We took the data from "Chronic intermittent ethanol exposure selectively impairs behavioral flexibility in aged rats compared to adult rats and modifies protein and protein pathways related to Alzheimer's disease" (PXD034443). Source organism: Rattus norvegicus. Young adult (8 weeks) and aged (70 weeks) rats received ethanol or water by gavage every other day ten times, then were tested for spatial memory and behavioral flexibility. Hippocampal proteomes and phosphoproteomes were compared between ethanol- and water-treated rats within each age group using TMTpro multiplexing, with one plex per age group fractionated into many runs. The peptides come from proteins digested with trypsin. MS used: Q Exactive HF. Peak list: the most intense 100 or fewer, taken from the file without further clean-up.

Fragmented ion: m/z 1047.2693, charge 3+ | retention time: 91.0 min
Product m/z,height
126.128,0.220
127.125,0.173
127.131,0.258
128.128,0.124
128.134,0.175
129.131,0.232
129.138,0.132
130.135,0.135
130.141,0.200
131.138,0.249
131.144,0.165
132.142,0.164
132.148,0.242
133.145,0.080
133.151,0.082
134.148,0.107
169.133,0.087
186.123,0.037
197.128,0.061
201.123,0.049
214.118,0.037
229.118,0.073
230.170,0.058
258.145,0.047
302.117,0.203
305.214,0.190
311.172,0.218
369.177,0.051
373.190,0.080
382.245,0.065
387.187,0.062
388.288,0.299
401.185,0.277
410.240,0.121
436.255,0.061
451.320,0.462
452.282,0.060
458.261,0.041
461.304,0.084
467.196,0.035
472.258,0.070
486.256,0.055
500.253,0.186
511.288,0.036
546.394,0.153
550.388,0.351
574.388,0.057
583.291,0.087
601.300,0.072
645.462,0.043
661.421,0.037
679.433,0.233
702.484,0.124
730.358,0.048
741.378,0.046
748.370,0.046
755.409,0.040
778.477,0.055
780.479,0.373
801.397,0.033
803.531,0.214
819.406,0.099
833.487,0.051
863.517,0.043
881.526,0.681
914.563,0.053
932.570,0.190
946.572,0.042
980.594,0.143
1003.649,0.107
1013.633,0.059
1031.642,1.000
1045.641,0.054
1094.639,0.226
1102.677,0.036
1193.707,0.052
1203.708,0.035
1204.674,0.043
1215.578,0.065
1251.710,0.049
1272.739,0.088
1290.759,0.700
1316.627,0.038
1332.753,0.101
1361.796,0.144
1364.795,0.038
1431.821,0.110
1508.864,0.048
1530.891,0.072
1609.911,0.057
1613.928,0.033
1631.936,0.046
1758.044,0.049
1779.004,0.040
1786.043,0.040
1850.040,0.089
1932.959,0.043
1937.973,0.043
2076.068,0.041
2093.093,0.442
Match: VETGVLK[+304.2071]PGM[+15.9949]VVTFAPVNVTTEVK[+304.2071]
Reliability: 0.50
Other candidates: VETGVLK[+304.2071]P[+15.9949]GMVVTFAPVNVTTEVK[+304.2071] (confidence 0.45)
Marked peaks (top candidate):
mz,ion
451.320,y1
550.388,y2
679.433,y3
780.479,y4
881.526,y5
980.594,y6
1094.639,y7
1193.707,y8
1290.759,y9
1361.796,y10
1508.864,y11
1609.911,y12
229.118,b2
387.187,b4
486.256,b5
1031.642,b7
1332.753,b10
1431.821,b11
1530.891,b12
1631.936,b13
1779.004,b14
1850.040,b15
661.421,y3-H2O
863.517,y5-H2O
1272.739,y9-H2O
369.177,b4-H2O
1013.633,b7-H2O
1613.928,b13-H2O
1786.043,b15-CH4SO
201.123,a2
458.261,a5
1003.649,a7
169.133,PV-CO internal
186.123,VN-CO internal
197.128,PV internal
214.118,VN internal
258.145,TGV internal
302.117,PGM[+15.9949] internal
311.172,PVN internal
401.185,PGM[+15.9949]V internal
410.240,PVNV internal
500.253,PGM[+15.9949]VV internal
511.288,PVNVT internal
546.394,LK[+304.2071] internal
601.300,PGM[+15.9949]VVT internal
645.462,VLK[+304.2071] internal
702.484,GVLK[+304.2071] internal
305.214,intact tag
126.128,tag reporter
127.125,tag reporter
127.131,tag reporter
128.128,tag reporter
128.134,tag reporter
129.131,tag reporter
129.138,tag reporter
130.135,tag reporter
130.141,tag reporter
131.138,tag reporter
131.144,tag reporter
132.142,tag reporter
132.148,tag reporter
133.145,tag reporter
133.151,tag reporter
134.148,tag reporter